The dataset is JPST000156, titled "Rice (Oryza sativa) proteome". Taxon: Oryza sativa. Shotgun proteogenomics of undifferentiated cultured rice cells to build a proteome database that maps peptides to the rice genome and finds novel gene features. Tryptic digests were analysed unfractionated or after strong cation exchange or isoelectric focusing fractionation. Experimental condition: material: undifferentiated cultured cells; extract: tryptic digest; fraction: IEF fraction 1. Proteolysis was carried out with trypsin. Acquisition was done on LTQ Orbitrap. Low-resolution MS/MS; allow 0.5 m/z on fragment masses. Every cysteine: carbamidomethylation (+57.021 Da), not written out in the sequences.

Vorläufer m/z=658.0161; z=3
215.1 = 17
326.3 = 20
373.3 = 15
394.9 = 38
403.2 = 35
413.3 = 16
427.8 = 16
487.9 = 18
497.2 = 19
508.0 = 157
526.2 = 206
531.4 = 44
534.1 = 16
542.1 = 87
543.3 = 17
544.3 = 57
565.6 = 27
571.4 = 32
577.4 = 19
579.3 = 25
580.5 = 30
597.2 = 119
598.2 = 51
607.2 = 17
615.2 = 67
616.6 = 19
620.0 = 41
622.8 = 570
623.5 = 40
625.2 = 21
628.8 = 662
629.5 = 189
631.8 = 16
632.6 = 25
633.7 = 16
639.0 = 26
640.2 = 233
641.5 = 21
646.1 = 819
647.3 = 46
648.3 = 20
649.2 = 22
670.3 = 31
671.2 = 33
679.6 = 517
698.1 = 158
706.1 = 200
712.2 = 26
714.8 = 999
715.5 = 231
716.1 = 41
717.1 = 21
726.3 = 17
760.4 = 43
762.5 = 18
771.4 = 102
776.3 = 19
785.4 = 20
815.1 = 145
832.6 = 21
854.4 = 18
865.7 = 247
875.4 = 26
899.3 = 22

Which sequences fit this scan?
ELTSLATPGKVDQTQLDR, probability 99%

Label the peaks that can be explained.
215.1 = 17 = n/a
326.3 = 20 = n/a
373.3 = 15 = n/a
394.9 = 38 = n/a
403.2 = 35 = y3+
413.3 = 16 = n/a
427.8 = 16 = n/a
487.9 = 18 = n/a
497.2 = 19 = n/a
508.0 = 157 = n/a
526.2 = 206 = b5-H2O+
531.4 = 44 = y4+
534.1 = 16 = n/a
542.1 = 87 = n/a
543.3 = 17 = n/a
544.3 = 57 = b5+
565.6 = 27 = n/a
571.4 = 32 = n/a
577.4 = 19 = n/a
579.3 = 25 = n/a
580.5 = 30 = y10++
597.2 = 119 = b6-H2O+
598.2 = 51 = b6-H2O+ M+1
607.2 = 17 = n/a
615.2 = 67 = n/a
616.6 = 19 = n/a
620.0 = 41 = n/a
622.8 = 570 = n/a
623.5 = 40 = n/a
625.2 = 21 = n/a
628.8 = 662 = y11++
629.5 = 189 = n/a
631.8 = 16 = n/a
632.6 = 25 = n/a
633.7 = 16 = n/a
639.0 = 26 = n/a
640.2 = 233 = n/a
641.5 = 21 = n/a
646.1 = 819 = n/a
647.3 = 46 = n/a
648.3 = 20 = n/a
649.2 = 22 = n/a
670.3 = 31 = n/a
671.2 = 33 = n/a
679.6 = 517 = y12++
698.1 = 158 = n/a
706.1 = 200 = y13-H2O++ or y13-NH3++
712.2 = 26 = n/a
714.8 = 999 = y13++
715.5 = 231 = n/a
716.1 = 41 = n/a
717.1 = 21 = n/a
726.3 = 17 = n/a
760.4 = 43 = y6+
762.5 = 18 = n/a
771.4 = 102 = y14++
776.3 = 19 = n/a
785.4 = 20 = n/a
815.1 = 145 = y15++
832.6 = 21 = n/a
854.4 = 18 = n/a
865.7 = 247 = y16++
875.4 = 26 = y7+
899.3 = 22 = n/a